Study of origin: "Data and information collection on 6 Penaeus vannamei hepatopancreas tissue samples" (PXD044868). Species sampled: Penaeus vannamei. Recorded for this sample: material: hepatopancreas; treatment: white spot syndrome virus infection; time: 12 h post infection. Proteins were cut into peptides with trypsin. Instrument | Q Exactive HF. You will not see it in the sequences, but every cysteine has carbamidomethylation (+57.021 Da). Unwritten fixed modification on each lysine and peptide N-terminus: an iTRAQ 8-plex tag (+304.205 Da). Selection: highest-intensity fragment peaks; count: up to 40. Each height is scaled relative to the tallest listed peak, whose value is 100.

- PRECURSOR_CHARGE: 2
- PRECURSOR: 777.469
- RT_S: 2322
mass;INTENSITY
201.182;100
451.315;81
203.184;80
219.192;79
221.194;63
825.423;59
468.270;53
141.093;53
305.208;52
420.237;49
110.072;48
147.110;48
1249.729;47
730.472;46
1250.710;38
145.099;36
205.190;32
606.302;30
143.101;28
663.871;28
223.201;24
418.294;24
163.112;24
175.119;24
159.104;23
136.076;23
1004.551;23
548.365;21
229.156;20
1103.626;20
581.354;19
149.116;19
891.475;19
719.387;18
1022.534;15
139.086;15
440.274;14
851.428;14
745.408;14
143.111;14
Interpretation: DGEITALVK
Reliability: 99%
Modifications: only the fixed ones; Monoisotopic mass: 1552.9286 Da; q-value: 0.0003; Measured neutral mass: 1552.923 Da
What each peak is: 420.24 b1 | 451.32 y1 | 606.30 b3 | 719.39 b4 | 891.48 b6 | 1004.55 b7 | 1103.63 b8